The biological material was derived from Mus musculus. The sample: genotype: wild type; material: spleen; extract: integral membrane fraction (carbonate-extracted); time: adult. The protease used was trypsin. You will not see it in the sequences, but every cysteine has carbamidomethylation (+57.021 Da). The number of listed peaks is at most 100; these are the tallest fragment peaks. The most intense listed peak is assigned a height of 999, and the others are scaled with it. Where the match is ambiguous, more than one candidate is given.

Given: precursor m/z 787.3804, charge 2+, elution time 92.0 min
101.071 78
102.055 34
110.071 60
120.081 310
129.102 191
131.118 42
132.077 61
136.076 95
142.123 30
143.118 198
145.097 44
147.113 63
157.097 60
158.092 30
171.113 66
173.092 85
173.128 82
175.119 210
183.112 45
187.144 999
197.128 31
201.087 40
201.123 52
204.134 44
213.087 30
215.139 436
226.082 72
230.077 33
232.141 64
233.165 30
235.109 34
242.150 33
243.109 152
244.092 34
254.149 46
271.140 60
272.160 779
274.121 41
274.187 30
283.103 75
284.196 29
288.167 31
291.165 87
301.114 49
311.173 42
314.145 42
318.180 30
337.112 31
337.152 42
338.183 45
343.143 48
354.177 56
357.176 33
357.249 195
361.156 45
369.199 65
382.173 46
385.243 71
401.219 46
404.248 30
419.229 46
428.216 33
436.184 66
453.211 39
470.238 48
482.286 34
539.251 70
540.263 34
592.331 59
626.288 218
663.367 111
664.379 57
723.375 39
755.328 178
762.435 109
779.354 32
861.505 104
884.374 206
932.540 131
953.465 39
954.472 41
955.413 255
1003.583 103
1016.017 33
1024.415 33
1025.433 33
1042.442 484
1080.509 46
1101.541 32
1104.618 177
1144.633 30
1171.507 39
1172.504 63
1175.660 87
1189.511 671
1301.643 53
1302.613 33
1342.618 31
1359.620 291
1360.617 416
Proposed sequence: TIGIFSAEESSNYR - 99%
Modifications: none
Calculated mass: 1572.7420 Da
Error: +2.7 ppm
Share of listed intensity explained: 63%
Bond coverage: 11 of 13
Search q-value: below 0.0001
From protein: CD177 antigen (Cd177, Q8R2S8)
Organism: Mus musculus
Measured neutral mass: 1572.746 Da
Residues whose order the peaks leave open: T1-I2, S11-N12
Identified fragments: 175.119 is y1, 338.183 is y2, 539.251 is y4, 626.288 is y5, 755.328 is y6, 884.374 is y7, 955.413 is y8, 1042.442 is y9, 1189.511 is y10, 1359.620 is y12, 215.139 is b2, 272.160 is b3, 385.243 is b4, 158.092 is y1-NH3, 1171.507 is y10-H2O, 197.128 is b2-H2O, 254.149 is b3-H2O, 187.144 is a2, 357.249 is a4, 143.118 is int. IG-CO, 171.113 is int. IG, 173.092 is int. AE-CO, 201.087 is int. AE, 235.109 is int. FS, 284.196 is int. IGI, 318.180 is int. GIF, 419.229 is int. IFSA, 102.055 is E immonium, 120.081 is F immonium, 136.076 is Y immonium, 1360.617 is y12 iso1